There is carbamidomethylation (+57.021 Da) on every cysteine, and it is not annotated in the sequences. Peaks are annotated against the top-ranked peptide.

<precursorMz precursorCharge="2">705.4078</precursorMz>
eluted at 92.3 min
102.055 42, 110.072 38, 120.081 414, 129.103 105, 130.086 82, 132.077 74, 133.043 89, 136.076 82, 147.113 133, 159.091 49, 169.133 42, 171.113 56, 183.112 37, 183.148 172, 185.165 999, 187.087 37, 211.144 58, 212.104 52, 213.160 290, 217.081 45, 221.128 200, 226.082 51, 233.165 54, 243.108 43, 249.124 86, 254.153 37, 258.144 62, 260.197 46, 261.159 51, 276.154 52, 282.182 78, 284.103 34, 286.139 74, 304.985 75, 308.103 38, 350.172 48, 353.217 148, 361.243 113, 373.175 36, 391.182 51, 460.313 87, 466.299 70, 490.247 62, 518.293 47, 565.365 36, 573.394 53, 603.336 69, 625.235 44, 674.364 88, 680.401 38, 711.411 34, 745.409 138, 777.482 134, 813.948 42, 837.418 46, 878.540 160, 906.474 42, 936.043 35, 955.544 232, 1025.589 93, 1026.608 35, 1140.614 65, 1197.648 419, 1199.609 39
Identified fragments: 147.113: y1, 260.197: y2, 361.243: y3, 460.313: y4, 573.394: y5, 777.482: y7, 878.540: y8, 1025.589: y9, 1140.614: y10, 1197.648: y11, 213.160: b2, 837.418: b8, 129.103: y1-H2O, 130.086: y1-NH3, 185.165: a2, 171.113: IG internal, 221.128: FT-CO internal, 233.165: FL-CO internal, 249.124: FT internal, 261.159: FL internal, 286.139: IGD internal, 120.081: imm(F)
Suggested sequence: VIGDFTGFLVTLK - 99%
Chemical formula: C68H108N14O18 | Monoisotopic mass: 1408.7966 Da | Mass error: +3.2 ppm | Intensity explained: 59% | Bond coverage: 10 of 12 | Precursor neutral mass: 1408.801 Da

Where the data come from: Proteolytic enzyme: trypsin. Acquisition: HCD on Q Exactive HF-X.